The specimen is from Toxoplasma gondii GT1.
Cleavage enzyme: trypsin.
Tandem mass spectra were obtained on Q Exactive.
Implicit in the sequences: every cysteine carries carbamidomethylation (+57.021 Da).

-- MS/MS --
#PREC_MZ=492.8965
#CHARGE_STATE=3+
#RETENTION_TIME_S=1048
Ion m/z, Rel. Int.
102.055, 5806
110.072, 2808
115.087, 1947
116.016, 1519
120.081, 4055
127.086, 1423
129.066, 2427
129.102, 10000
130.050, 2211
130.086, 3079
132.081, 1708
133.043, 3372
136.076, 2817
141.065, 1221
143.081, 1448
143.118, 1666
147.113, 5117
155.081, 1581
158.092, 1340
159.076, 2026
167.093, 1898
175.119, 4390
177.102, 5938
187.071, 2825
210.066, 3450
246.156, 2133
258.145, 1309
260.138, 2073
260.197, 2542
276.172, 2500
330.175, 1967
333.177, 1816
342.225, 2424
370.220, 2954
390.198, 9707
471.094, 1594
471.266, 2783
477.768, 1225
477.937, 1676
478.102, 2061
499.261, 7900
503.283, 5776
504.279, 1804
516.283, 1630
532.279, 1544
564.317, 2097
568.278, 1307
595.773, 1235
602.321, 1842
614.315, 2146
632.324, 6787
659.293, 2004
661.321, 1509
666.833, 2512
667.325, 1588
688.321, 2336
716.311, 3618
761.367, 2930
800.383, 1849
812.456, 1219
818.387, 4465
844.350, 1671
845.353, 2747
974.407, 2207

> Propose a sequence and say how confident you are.
GRGVECGEELGGEK (near certain, 99%)

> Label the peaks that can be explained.
129.102 -> y1-H2O, 390.198 -> y4, 499.261 -> b5, 632.324 -> y6, 177.102 -> b4-NH3^2, 102.055 -> Imm-E, 503.283 -> y5, 147.113 -> y1, 818.387 -> y8, 716.311 -> b7, 133.043 -> Imm-C(cam), 130.086 -> y1-NH3, 370.220 -> b4, 761.367 -> y7, 187.071 -> GE internal, 471.266 -> a5, 845.353 -> b8, 342.225 -> a4, 688.321 -> a7, 974.407 -> b9, 614.315 -> y6-H2O, 159.076 -> GE-CO internal, 659.293 -> b6, 167.093 -> y3^2, 800.383 -> y8-H2O, 333.177 -> y3, 258.145 -> y2-H2O

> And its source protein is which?
FFD and TFG box motifs protein (TGGT1_269650, A0A125YUH5), residues 394 to 407.

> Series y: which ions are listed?
y1, y3, y4, y5, y6, y7 and y8.

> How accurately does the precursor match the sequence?
Calculated m/z: 492.8964; error: +0.1 ppm.

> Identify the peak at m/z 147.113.
Peak at m/z 147.113, assigned y1: the last residue (K), charge 1+.